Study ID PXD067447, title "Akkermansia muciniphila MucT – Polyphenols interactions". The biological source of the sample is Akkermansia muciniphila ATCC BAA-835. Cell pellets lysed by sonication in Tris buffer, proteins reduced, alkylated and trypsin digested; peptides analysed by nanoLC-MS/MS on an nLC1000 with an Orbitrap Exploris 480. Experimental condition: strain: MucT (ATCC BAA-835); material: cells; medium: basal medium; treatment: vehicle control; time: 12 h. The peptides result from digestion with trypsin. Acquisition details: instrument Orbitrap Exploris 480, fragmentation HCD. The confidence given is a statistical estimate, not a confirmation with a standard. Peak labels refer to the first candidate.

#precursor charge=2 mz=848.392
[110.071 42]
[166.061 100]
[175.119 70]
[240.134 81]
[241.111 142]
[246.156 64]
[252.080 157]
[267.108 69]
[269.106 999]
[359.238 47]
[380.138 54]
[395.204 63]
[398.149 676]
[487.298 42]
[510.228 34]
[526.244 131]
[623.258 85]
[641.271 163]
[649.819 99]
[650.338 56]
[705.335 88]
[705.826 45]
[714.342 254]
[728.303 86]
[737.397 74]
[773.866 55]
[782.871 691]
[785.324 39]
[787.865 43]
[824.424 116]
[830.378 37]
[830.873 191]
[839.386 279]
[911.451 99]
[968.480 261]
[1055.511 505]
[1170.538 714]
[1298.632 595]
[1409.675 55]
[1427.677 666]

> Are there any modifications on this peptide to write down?
The answer is no.

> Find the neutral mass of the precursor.
1694.769 Da, where the mass equals 2 times (m/z − 1.00728).

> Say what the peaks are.
| m/z | ion |
|---|---|
| 110.071 | imm(H) |
| 175.119 | y_1 |
| 241.111 | a_2 |
| 246.156 | y_2 |
| 267.108 | HE internal |
| 269.106 | b_2 |
| 359.238 | y_3 |
| 380.138 | b_3-H2O |
| 395.204 | HEK internal |
| 398.149 | b_3 |
| 487.298 | y_4 |
| 510.228 | HEKD internal |
| 526.244 | b_4 |
| 623.258 | b_5-H2O |
| 641.271 | b_5 |
| 649.819 | y_12(2+) |
| 705.335 | y_13-H2O(2+) |
| 705.826 | y_13-NH3(2+) |
| 714.342 | y_13(2+) |
| 728.303 | b_6 |
| 737.397 | y_6 |
| 773.866 | y_14-H2O(2+) |
| 782.871 | y_14(2+) |
| 785.324 | b_7 |
| 824.424 | y_7 |
| 839.386 | precursor-H2O(2+) |
| 911.451 | y_8 |
| 968.480 | y_9 |
| 1055.511 | y_10 |
| 1170.538 | y_11 |
| 1298.632 | y_12 |
| 1409.675 | y_13-H2O |
| 1427.677 | y_13 |

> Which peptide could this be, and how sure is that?
  MHEKDSGSSSYQIAR	firm

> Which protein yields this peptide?
Small ribosomal subunit protein uS15 (rpsO, B2UNB0), residues 12 to 26.

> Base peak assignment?
m/z: 269.106 | Ion: b_2 | Description: the first 2 residues (MH), charge 1+